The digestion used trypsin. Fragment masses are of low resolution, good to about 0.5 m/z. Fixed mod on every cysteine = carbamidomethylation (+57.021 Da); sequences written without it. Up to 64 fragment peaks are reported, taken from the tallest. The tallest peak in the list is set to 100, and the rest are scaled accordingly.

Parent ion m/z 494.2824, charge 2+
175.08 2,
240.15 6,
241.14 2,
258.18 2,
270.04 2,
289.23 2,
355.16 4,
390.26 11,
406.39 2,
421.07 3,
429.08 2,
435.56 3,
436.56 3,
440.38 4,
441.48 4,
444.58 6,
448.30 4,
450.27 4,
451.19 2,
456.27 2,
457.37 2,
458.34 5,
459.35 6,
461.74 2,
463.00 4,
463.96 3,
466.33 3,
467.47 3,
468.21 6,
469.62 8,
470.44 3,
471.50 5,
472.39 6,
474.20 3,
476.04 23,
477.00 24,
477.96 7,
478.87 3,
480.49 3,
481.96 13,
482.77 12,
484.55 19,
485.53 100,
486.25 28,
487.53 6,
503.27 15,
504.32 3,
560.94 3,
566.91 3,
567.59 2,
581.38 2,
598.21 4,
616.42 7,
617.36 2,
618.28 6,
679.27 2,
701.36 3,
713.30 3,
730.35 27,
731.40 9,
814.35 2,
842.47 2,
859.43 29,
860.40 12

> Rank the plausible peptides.
KENLLTNR
Estimated confidence: 0.99

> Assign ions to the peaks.
- 175.08: y1+
- 240.15: b2-H2O+
- 258.18: b2+
- 289.23: y2+
- 355.16: b3-NH3+
- 390.26: y3+
- 468.21: b4-NH3+
- 485.53: p-H2O++
- 503.27: y4+
- 504.32: y4+ iso1
- 581.38: b5-NH3+
- 616.42: y5+
- 617.36: y5+ iso1
- 730.35: y6+
- 731.40: y6+ iso1
- 842.47: y7-NH3+
- 859.43: y7+
- 860.40: y7+ iso1

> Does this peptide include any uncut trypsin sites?
Yes: after K1 (1 in all).

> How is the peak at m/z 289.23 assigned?
That peak, m/z 289.23, is y2+: the last 2 residues (NR), charge 1+.

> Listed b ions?
b2.